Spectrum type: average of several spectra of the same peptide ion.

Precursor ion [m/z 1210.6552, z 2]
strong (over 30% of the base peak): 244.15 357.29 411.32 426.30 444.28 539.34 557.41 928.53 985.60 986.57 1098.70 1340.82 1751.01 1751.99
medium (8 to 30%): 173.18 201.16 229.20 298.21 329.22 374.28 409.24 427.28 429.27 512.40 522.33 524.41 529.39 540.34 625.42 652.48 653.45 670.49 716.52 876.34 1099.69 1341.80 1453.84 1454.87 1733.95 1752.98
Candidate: SLQDLLPSIINQLGPDNLDNLK (very high, 99%)
PTMs: none | Theoretical neutral mass: 2419.2959 Da | Bond coverage: 12 of 21 | Order not fixed by the main ion series: S1-L2, P7-I9, N11-Q12, P15-D16, N17-D19, N20-K22
Labelled peaks:
173.18	a2
201.16	b2
329.22	b3
357.29	y3-NH3
374.28	y3
426.30	b4-H2O
444.28	b4
529.39	a5
539.34	b5-H2O
557.41	b5
652.48	b6-H2O
670.49	b6
716.52	y6
876.34	y16²⁺
928.53	y8
985.60	y9
986.57	y9 isotope
1098.70	y10
1099.69	y10 isotope
1340.82	y12
1341.80	y12 isotope
1453.84	y13
1454.87	y13 isotope
1733.95	y16-NH3
1751.01	y16
1751.99	y16 isotope

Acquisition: The analysed material came from Zea mays. The spectra were recorded with HCD fragmentation. The fragment scans are low resolution (about ±0.5 m/z).